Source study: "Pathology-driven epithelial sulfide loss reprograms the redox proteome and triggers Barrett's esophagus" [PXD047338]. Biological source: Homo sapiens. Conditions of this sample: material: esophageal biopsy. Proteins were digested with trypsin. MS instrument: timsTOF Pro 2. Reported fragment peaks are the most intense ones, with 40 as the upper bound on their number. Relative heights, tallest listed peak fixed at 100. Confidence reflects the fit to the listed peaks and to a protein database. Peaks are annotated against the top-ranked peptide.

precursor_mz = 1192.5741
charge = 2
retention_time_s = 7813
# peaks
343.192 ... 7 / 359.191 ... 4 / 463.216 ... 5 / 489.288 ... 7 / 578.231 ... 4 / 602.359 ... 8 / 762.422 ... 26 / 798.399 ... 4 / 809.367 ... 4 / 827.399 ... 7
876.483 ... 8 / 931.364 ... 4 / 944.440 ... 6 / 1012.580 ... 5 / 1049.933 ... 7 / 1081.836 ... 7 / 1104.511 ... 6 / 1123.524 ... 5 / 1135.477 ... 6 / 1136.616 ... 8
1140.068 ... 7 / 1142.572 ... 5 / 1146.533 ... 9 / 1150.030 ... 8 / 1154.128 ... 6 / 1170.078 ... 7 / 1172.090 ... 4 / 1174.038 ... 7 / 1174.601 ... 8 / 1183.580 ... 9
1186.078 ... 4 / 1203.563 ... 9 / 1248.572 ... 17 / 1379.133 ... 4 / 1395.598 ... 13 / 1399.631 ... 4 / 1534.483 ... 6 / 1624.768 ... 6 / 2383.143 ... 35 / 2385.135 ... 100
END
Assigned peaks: [(343.192, "y_3-NH3"), (463.216, "b_4"), (762.422, "y_7"), (1135.477, "b_10"), (1136.616, "y_10"), (1183.580, "parent-H2O^2+"), (1248.572, "b_11")]
Call: FVESDADEELLFNIPFTGNVK (prob. 60%)